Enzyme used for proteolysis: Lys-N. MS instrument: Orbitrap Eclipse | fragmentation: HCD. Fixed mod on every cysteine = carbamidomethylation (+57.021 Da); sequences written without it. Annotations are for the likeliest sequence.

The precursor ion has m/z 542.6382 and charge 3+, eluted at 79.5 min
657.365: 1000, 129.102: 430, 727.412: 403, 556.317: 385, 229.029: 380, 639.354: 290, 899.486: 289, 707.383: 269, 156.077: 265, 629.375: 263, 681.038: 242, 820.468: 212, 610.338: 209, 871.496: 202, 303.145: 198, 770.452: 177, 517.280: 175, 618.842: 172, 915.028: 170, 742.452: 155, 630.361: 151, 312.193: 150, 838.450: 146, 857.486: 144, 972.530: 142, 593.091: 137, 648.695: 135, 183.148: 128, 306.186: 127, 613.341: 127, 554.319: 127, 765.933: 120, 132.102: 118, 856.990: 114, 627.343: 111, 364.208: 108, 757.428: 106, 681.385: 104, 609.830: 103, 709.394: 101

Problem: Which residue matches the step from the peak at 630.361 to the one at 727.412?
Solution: The separation is 97.051, consistent with proline (P) at residue mass 97.053.

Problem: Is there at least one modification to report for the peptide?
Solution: Modifications to report: none.

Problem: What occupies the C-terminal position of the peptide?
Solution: Histidine, written H.

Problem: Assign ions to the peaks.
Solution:
156.077 → y1
303.145 → y2
517.280 → y4
630.361 → y5
727.412 → y6
364.208 → y6++
556.317 → b5
657.365 → b6
770.452 → b7
899.486 → b8
709.394 → y6-H2O
838.450 → y7-H2O
639.354 → b6-H2O
629.375 → a6
742.452 → a7
871.496 → a8
312.193 → internal-PLT

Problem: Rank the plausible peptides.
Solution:
- RVVSNTIEPLTLFH | 99%

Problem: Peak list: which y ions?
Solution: y1, y2, y4, y5 and y6.